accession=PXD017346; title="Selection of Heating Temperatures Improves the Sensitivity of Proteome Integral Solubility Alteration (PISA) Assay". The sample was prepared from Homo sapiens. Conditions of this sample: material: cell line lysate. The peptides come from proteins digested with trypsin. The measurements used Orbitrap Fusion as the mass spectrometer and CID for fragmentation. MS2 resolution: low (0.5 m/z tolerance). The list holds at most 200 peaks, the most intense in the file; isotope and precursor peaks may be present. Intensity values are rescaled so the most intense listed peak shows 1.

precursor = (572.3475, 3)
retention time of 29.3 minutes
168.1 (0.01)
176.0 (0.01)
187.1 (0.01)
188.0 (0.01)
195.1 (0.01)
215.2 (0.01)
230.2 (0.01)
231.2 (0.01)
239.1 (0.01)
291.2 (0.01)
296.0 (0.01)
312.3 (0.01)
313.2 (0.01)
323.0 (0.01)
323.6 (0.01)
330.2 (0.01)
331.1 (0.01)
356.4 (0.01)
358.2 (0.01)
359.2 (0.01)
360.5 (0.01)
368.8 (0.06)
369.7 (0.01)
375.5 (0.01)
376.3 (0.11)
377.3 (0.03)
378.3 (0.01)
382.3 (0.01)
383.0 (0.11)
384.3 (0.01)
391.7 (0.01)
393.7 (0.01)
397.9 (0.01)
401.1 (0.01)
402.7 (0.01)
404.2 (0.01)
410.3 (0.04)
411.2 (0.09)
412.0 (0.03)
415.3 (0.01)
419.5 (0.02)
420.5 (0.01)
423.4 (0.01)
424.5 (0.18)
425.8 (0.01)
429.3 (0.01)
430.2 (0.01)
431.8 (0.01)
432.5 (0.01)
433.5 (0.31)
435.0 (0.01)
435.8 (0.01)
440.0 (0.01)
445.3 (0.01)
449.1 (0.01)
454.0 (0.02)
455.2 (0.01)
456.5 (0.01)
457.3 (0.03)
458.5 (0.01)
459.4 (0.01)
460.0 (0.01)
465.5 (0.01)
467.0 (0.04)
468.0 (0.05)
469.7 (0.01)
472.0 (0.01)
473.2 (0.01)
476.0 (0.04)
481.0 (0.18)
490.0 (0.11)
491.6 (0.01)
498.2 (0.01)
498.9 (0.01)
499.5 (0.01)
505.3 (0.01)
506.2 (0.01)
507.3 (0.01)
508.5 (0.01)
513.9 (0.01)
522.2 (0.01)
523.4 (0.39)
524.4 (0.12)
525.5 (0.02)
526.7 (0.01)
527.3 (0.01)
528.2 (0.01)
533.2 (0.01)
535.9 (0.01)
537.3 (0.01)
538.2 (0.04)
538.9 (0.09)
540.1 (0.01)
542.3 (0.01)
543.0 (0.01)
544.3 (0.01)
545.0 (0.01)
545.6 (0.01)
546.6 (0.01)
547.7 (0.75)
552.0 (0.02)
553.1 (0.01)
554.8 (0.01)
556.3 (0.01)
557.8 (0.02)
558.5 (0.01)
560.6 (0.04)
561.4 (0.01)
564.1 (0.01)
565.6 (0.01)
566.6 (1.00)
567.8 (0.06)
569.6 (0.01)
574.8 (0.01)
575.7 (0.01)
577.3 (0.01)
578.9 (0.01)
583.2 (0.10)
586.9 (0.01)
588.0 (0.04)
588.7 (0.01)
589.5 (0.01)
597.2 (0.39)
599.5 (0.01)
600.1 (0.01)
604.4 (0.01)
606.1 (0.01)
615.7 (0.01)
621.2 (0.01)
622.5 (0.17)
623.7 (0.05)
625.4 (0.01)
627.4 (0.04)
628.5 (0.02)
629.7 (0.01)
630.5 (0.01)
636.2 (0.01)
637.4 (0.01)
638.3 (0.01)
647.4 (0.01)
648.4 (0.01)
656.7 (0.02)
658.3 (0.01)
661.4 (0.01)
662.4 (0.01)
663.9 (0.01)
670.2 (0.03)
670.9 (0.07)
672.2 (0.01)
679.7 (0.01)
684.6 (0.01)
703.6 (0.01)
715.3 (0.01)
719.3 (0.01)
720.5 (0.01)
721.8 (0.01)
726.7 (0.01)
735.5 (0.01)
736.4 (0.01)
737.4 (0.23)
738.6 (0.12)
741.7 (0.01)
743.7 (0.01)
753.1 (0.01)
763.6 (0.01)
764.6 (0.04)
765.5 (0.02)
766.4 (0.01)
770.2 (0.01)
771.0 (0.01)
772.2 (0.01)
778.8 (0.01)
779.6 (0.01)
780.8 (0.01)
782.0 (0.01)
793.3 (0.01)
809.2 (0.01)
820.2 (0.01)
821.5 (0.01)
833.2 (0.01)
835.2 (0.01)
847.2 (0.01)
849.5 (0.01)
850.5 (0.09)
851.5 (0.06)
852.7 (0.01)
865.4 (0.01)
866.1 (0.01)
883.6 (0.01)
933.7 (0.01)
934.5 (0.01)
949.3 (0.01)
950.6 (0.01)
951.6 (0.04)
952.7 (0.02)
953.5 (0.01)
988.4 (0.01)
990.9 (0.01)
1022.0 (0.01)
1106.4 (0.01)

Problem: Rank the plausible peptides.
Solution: [TMT6plex]-QVLGHTLDVFK[TMT6plex]
Confidence in the match: very strong

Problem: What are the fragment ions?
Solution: y1+ at 376.3, y2+ at 523.4, y3+ at 622.5, y4+ at 737.4, y5+ at 850.5, y6+ at 951.6, b2+ at 457.3, b4+ at 627.4, b5++ at 383.0, b6++ at 433.5, b7++ at 490.0, b8++ at 547.7, b9++ at 597.2, b6-H2O++ at 424.5, b7-H2O++ at 481.0, b9-H2O++ at 588.0, p-H2O+++ at 566.6, y1+ isotope at 377.3, y2+ isotope at 524.4, y5+ isotope at 851.5, y6+ isotope at 952.7

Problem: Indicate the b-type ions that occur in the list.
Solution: b2, b4, b5, b6, b7, b8 and b9.

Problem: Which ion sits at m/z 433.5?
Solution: m/z: 433.5 | Ion: b6++ | Description: the first 6 residues (QVLGHT), charge 2+

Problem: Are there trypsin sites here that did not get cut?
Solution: The peptide contains none.

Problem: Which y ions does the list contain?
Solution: y1, y2, y3, y4, y5 and y6.